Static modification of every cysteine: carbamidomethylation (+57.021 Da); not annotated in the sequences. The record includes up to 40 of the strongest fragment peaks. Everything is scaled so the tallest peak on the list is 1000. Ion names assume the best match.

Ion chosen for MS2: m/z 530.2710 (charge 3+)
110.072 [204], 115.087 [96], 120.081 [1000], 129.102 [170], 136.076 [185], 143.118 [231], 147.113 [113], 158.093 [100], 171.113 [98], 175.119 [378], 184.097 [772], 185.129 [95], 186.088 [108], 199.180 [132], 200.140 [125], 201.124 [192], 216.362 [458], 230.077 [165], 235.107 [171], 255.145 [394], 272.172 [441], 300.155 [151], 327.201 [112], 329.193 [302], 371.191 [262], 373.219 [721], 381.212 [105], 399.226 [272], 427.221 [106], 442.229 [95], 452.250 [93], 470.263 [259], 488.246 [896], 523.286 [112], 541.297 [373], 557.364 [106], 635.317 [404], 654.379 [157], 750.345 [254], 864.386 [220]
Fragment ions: 120.08 is F immonium | 143.12 is a2 | 158.09 is y1-17 | 171.11 is b2 | 175.12 is y1 | 185.13 is internal AL | 186.09 is internal AN | 230.08 is internal ND | 255.15 is y2-17 | 272.17 is y2 | 300.16 is internal K[Succinyl]A | 327.20 is internal AALA | 371.19 is internal K[Succinyl]AA | 373.22 is y3 | 381.21 is b3-18 | 399.23 is b3 | 452.25 is b4-18 | 470.26 is b4 | 488.25 is y4 | 523.29 is b5-18 | 541.30 is b5 | 635.32 is y5 | 654.38 is b6 | 750.35 is y6 | 864.39 is y7
Possible sequences: {"AVK[Succinyl]AALANDFDTPR": "confident, 99%"}
Mods: succinylation on K3 | Elemental formula: C69H109N19O24 | Precursor error: +1.2 ppm | Share of listed intensity explained: 70% | Bonds covered: 12 of 13 | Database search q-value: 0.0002 | Taxon: Mus musculus | Measured neutral mass: 1587.791 Da | Residues whose order the peaks leave open: A1-V2

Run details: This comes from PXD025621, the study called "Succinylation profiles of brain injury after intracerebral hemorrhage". The sample originates from Mus musculus. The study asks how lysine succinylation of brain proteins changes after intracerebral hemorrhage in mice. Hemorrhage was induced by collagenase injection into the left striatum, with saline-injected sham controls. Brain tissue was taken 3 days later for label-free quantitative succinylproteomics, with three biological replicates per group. Recorded for this sample: strain: C57BL/6; material: brain tissue; treatment: sham (saline injection); time: 3 days after surgery; extract: succinyllysine-enriched peptides. Digestion: trypsin. Precursors were fragmented using HCD; instrument: Q Exactive HF.